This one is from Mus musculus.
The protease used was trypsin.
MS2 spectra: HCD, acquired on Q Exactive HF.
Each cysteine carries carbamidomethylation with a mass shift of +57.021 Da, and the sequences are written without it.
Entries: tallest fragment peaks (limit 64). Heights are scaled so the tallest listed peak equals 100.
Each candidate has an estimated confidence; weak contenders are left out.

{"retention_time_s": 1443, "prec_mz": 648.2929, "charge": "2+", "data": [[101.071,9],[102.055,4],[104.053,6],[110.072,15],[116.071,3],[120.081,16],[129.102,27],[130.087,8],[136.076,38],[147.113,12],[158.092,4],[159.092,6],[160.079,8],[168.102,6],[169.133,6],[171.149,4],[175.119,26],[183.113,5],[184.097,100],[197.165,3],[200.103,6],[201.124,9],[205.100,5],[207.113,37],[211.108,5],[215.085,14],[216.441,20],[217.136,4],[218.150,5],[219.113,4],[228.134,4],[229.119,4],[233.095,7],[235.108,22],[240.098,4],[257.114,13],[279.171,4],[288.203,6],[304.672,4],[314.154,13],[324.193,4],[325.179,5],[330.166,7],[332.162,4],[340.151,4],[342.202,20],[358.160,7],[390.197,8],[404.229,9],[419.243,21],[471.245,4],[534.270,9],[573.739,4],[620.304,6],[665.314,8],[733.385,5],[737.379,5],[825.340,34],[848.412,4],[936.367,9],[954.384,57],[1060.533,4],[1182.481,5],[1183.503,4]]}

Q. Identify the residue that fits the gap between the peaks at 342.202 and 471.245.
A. gap=129.043; residue=glutamate (E); residue mass=129.043

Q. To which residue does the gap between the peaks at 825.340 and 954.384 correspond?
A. Taking the difference yields 129.044, in agreement with glutamate (E), residue mass 129.043.

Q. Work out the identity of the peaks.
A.
  175.119 y1 +R
  288.203 y2 +L
  419.243 y3 +M
  534.270 y4 +D
  665.314 y5 +M
  825.340 y6 +C
  954.384 y7 +E
  342.202 b2 +LK(+100.02)
  471.245 b3 +E
  158.092 y1-NH3
  936.367 y7-H2O
  324.193 b2-H2O
  325.179 b2-NH3
  102.055 immonium E
  104.053 immonium M

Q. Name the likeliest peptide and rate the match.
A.
  LK(+100.02)ECMDMLR (confidence 99%)

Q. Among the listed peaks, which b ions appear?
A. b2 and b3.

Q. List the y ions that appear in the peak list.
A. y1, y2, y3, y4, y5, y6 and y7.